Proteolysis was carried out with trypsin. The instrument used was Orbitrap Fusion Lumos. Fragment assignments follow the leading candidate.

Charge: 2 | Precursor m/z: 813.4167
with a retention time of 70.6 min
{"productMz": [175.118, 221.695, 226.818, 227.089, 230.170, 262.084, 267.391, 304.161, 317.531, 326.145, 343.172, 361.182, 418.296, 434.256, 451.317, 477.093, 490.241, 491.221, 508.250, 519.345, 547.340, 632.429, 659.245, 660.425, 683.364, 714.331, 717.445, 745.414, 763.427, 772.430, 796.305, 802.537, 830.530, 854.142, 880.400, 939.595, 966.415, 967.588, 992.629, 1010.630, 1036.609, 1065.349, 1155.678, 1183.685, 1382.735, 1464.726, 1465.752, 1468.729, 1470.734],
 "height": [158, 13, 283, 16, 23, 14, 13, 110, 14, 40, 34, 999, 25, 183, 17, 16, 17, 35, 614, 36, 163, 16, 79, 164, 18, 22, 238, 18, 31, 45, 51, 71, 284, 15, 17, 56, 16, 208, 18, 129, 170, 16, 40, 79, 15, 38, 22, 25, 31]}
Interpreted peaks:
361.182	y3
508.250	y4
830.530	b5
717.445	b4
967.588	b6
434.256	b1
660.425	b3
547.340	b2
175.118	y1
304.161	y2
659.245	y5
802.537	a5
939.595	a6
796.305	y6
519.345	a2
491.221	y4-NH3
343.172	y3-H2O
490.241	y4-H2O
632.429	a3
966.415	y8
Top candidate: (tmtpro)-EILGIHC(triox)FGER (prob. 0.90)
Theoretical neutral mass: 1624.8204 Da
Precursor mass error: -0.9 ppm
Explained intensity: 74%
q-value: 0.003
Precursor neutral mass: 1624.819 Da